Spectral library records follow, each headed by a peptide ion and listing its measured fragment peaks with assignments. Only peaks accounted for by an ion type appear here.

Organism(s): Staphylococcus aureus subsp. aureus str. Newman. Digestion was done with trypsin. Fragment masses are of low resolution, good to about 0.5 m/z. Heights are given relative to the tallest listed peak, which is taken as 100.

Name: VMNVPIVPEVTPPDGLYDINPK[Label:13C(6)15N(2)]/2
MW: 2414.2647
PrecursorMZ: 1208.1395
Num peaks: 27
541.29 2 b5
618.92 2 y11(2+)
637.49 4 b6-NH3
638.36 1 b6-NH3 13C
654.44 4 b6
725.59 3 a7
736.59 8 b7-NH3
753.50 19 b7
831.97 9 y15(2+)
870.63 4 y7
927.62 9 y8
986.65 26 y18(2+)
1036.18 6 y19(2+)
1042.68 1 y9
1078.87 5 b10
1151.79 2 a11
1161.63 2 b11-H2O
1162.73 4 b11-NH3
1179.77 16 b11
1218.75 4 y11-H2O
1236.74 34 y11
1237.88 1 y11 13C
1337.83 14 y12
1644.99 2 y15-H2O
1663.01 100 y15
1761.93 7 y16
1972.15 18 y18
How sure: 0.99

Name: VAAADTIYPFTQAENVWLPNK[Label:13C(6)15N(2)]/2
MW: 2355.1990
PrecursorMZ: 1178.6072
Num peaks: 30
366.37 3 y3
479.43 8 y4
480.40 3 y4 13C
624.45 11 b7-H2O
642.52 8 b7
665.59 15 y5
764.56 2 y6
787.52 8 b8-H2O
805.52 17 b8
878.74 3 y7
1007.72 7 y8
1078.80 12 y9
1150.66 5 b11
1206.84 5 y10
1307.97 10 y11
1349.83 2 b13
1534.08 5 y13-H2O
1551.92 100 y13
1552.92 4 y13 13C
1673.97 3 b16-H2O
1692.05 8 b16
1692.91 3 b16 13C
1715.14 74 y14
1828.16 4 y15
1859.96 2 b17-H2O
1878.11 5 b17
1929.31 3 y16
1973.09 6 b18-H2O
1991.23 19 b18
1992.07 5 b18 13C
How sure: 0.99